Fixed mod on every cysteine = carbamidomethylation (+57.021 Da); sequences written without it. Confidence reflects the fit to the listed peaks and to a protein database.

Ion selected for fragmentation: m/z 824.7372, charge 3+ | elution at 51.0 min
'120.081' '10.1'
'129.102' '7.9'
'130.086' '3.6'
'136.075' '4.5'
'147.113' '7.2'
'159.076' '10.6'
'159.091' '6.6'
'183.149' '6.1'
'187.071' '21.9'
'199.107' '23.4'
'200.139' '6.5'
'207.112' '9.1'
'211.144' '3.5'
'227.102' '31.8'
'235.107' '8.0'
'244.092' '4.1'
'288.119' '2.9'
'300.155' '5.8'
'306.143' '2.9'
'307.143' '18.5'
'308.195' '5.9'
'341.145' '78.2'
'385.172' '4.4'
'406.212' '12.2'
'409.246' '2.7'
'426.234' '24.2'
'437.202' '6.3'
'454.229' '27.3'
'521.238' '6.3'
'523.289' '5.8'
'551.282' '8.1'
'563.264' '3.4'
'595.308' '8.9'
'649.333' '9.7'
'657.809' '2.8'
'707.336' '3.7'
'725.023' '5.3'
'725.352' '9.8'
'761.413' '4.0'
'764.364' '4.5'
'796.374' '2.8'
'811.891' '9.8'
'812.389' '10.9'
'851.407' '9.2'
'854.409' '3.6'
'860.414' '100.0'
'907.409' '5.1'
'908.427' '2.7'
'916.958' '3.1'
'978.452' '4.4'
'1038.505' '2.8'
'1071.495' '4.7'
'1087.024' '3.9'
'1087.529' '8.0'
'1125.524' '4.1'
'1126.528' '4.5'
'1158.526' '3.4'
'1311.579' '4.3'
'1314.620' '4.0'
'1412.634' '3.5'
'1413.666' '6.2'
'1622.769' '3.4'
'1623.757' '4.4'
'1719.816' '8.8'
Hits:
1. DAIPENLPPLTADFAE[+14.0157]DKDVCK 0.90
Formula: C108H170N26O38S; Explained intensity: 81%; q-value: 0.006; Taxon: Bos taurus; Stretches of unproven order: D1-A2, E5-N6, P9-L10, A12-D13
Identified fragments:
y1	147.113
y2	307.143
y3	406.212
y4	521.238
y5	649.333
y6	764.364
y7	907.409
y8	978.452
y9	1125.524
y9++	563.264
y11	1311.579
y12	1412.634
y14	1622.769
y14++	811.891
y15	1719.816
y15++	860.414
y16++	916.958
y18++	1038.505
y19++	1087.024
y19+++	725.023
b2	187.071
b3	300.155
y1-H2O	129.102
y1-NH3	130.086
y15-H2O++	851.407
a2	159.076
internal-IP-CO	183.149
internal-PE-CO	199.107
internal-IP	211.144
internal-PE	227.102
internal-EN	244.092
internal-TAD	288.119
internal-LPP	308.195
internal-PEN	341.145
internal-PPLT	409.246
internal-IPEN	454.229
internal-PENLP	551.282
internal-PPLTAD	595.308
imm(F)	120.081
y19+++ isotope	725.352
y14++ isotope	812.389
y19++ isotope	1087.529
y9 isotope	1126.528

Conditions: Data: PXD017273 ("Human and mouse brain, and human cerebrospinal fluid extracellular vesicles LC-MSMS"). Species listed for the study: Homo sapiens and Mus musculus. CSF EVs isolated with MagCapture Exosome Isolation Kit PS; short SDS-PAGE run, in-gel trypsin digestion; NanoAcquity nanoLC on Magic C18AQ, 60 min gradient; Q Exactive positive ESI, top-10 DDA HCD. Sample details: material: cerebrospinal fluid extracellular vesicles; extract: phosphatidylserine affinity capture (MagCapture), in-gel digestion. Protease for the digest: trypsin. MS2 spectra: HCD, acquired on Q Exactive HF.